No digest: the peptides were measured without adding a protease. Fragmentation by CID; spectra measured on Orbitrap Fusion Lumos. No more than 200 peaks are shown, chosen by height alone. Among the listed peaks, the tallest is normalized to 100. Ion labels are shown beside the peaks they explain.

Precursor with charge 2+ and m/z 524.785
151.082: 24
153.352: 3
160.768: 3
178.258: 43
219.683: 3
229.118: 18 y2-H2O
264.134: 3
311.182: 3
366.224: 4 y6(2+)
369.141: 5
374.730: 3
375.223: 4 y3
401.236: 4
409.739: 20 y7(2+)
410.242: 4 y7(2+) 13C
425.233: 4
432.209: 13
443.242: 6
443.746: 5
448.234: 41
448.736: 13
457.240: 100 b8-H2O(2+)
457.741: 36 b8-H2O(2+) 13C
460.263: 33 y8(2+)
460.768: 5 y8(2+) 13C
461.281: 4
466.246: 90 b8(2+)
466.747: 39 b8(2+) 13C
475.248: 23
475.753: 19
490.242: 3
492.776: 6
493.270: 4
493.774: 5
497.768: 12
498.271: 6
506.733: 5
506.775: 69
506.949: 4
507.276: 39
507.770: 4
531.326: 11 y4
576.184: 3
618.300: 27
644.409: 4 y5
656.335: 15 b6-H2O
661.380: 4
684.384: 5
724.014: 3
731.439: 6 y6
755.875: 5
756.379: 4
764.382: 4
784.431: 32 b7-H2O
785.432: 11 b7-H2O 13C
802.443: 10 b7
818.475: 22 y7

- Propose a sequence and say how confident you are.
  ETSSLRKEV
Match probability: 99%
Alternative assignments: none

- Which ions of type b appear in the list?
  b7 and b8.

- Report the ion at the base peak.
  mz=457.240; ion=b8-H2O(2+); description=the first 8 residues (ETSSLRKE), charge 2+ after loss of water

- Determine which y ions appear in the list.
  y3, y4, y5, y6, y7 and y8.

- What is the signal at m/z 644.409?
  You are looking at y5 at m/z 644.409, which corresponds to the last 5 residues (LRKEV), charge 1+.